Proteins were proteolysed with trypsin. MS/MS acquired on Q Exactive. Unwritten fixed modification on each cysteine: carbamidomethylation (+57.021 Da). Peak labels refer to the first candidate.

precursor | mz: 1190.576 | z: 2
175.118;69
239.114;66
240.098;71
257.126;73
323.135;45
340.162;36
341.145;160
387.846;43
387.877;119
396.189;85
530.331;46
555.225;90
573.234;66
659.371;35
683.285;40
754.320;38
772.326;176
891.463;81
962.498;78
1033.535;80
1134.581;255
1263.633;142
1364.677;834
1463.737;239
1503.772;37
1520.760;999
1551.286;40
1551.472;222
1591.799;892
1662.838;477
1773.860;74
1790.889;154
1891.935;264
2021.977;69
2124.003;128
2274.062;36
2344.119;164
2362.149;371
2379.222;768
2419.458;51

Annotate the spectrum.
y1 = 175.118, y4 = 530.331, y5 = 659.371, y7 = 891.463, y8 = 962.498, y9 = 1033.535, y10 = 1134.581, y11 = 1263.633, y12 = 1364.677, y13 = 1463.737, y14 = 1520.760, y15 = 1591.799, y16 = 1662.838, y17 = 1790.889, y18 = 1891.935, y20 = 2124.003, b2 = 257.126, y17-NH3 = 1773.860, b2-H2O = 239.114, b2-NH3 = 240.098, b3-H2O = 340.162, b3-NH3 = 341.145, b5-NH3 = 573.234, b7-NH3 = 772.326

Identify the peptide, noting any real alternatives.
QQTMTQAAGVTETAATMEEIIR
P(correct): 0.99
Also possible: none